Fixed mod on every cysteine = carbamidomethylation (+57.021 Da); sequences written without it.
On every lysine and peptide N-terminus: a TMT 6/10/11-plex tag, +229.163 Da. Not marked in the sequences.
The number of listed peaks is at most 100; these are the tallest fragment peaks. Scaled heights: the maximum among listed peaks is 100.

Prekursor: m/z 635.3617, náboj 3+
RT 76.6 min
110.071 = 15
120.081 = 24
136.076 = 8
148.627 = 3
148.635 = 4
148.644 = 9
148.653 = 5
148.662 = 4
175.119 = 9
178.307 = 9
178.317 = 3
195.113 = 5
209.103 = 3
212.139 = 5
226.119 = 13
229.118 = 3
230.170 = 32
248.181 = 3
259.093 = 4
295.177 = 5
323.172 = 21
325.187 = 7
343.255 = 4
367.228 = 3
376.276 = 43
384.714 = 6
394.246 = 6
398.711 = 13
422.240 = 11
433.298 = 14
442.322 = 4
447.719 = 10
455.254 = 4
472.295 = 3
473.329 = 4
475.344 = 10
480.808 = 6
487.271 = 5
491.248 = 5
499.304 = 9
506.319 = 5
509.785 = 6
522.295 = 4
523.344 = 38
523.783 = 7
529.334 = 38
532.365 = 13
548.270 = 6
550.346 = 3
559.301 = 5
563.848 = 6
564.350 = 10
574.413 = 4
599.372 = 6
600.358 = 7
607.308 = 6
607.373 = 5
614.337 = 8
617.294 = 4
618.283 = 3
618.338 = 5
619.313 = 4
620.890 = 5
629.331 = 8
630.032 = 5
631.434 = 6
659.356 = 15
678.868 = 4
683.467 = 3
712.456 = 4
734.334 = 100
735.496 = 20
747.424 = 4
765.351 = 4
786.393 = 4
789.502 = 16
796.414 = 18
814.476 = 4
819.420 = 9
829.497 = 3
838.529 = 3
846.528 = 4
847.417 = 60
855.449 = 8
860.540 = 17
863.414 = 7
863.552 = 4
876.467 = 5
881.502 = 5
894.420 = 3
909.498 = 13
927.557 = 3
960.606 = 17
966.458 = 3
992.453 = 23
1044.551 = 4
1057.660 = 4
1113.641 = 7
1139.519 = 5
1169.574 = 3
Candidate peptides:
#1 TCQDIPPQVIFK - 0.99
Formula: C81[13C]8H144N18[15N]2O23S | Calculated monoisotopic mass: 1903.0643 Da | Precursor mass error: -0.5 ppm | Neutral mass: 1903.063 Da | Order taken from the database: T1-C2, V9-I10
Identified fragments:
m/z 120.08: F immonium
m/z 230.17: tag ion
m/z 323.17: int. PPQ
m/z 325.19: int. PQV
m/z 376.28: y1
m/z 422.24: int. PPQV
m/z 472.30: y6-NH3²⁺
m/z 480.81: y6²⁺
m/z 491.25: b2
m/z 506.32: y2-NH3
m/z 523.34: y2
m/z 529.33: y7²⁺
m/z 619.31: b3
m/z 734.33: b4
m/z 735.50: y4
m/z 819.42: a5
m/z 846.53: y5-NH3
m/z 847.42: b5
m/z 863.55: y5
m/z 960.61: y6
m/z 1057.66: y7
m/z 1169.57: b8
Further peaks fit a co-eluting peptide: LSGGDHIHAGTVVGK, 3+, precursor 636.04. Ions: y2 433.30, y3 532.37, y4 631.43, b5 659.36, y6 789.50, b6 796.41, y7 860.54, b7 909.50

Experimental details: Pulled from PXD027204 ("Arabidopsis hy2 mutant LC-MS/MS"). Sample organism: Arabidopsis thaliana. Sample conditions: strain: Col-4; material: seedlings; genotype: wild type; medium: half-strength Murashige and Skoog, 1% sucrose, agar; fraction: 5. Peptides were generated by digestion with trypsin. For these measurements the instrument was Orbitrap Fusion Lumos and fragmentation was done by HCD.